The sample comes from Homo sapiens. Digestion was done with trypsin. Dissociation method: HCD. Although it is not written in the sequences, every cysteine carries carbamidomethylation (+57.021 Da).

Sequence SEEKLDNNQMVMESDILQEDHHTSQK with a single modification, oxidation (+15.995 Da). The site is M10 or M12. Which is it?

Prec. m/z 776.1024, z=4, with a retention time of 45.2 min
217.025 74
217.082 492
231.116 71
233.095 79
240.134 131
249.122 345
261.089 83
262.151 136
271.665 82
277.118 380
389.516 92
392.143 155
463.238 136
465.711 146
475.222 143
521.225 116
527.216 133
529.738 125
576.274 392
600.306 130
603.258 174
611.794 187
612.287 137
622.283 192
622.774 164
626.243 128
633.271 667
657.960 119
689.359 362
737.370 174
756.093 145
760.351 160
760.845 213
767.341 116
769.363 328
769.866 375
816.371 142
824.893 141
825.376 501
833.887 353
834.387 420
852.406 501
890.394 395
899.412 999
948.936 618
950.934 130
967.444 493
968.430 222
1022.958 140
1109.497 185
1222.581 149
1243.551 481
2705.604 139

Site = M10; peptide = SEEKLDNNQM(+15.99)VMESDILQEDHHTSQK. Evidence: b10++ at 603.258, y15++ at 899.412 and y16++ at 948.936. Fits M10. Does not fit M12.

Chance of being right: 0.99
Ion assignments: 217.082 b2, 231.116 int(VM), 233.095 int(ME-CO), 261.089 int(ME), 465.711 b8++, 521.225 b9-NH3++, 529.738 b9++, 600.306 y5, 603.258 b10++, 611.794 y10++, 737.370 y6, 760.845 y13-NH3++, 769.363 y13++, 769.866 y13++ M+1, 816.371 b7, 825.376 y14-NH3++, 833.887 y14++, 834.387 y7-H2O, 890.394 y15-H2O++, 899.412 y15++, 948.936 y16++, 1109.497 y9, 1222.581 y10